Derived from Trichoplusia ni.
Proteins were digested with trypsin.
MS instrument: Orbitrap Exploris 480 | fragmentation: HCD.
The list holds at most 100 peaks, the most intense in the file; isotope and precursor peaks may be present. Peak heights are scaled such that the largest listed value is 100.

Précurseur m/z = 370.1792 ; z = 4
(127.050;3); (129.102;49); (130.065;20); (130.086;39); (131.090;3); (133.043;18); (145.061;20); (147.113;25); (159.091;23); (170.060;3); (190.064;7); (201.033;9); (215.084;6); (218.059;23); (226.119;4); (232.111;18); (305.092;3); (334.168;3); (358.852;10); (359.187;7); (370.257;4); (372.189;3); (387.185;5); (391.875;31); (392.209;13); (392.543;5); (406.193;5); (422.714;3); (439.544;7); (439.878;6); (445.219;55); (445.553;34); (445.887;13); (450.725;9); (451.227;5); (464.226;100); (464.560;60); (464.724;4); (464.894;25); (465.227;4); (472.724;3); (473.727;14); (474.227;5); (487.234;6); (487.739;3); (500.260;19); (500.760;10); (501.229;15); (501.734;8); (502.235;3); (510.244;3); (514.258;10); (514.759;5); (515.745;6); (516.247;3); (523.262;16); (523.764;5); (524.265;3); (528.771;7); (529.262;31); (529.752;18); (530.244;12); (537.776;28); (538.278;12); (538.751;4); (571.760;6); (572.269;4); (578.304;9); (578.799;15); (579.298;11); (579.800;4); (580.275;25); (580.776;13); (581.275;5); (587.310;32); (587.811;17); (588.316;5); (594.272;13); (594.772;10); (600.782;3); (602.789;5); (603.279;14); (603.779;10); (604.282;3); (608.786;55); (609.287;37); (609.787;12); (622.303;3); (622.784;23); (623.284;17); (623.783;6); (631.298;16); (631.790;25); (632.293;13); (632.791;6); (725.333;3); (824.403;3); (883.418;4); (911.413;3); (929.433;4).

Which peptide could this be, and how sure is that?
SGC(cam)VGGRREEGWK
Match probability: 0.99
Not ruled out: none

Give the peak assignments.
b2-H2O 127.050, y1-H2O 129.102, y1-NH3 130.086, y1-NH3 isotope 131.090, imm C(cam) 133.043, b2 145.061, y1 147.113, imm W 159.091, GC(cam)-CO internal 190.064, GC(cam) internal 218.059, b3 305.092, y11 4+ 334.168, y9 3+ 358.852, y9 3+ isotope 359.187, y10 3+ 391.875, y10 3+ isotope 392.209, y10 3+ 2nd isotope 392.543, y11 3+ 445.219, y11 3+ isotope 445.553, y11 3+ 2nd isotope 445.887, y12 3+ 464.226, y12 3+ isotope 464.560, y12 3+ 2nd isotope 464.894, y12 3+ 3rd isotope 465.227, y8-H2O 2+ 500.260, y8-H2O 2+ isotope 500.760, y9-H2O 2+ 528.771, y9-NH3 2+ 529.262, y9 2+ 537.776, y9 2+ isotope 538.278, y10-H2O 2+ 578.304, y10-NH3 2+ 578.799, y10-NH3 2+ isotope 579.298, y10-NH3 2+ 2nd isotope 579.800, y10 2+ 587.310, y10 2+ isotope 587.811, y10 2+ 2nd isotope 588.316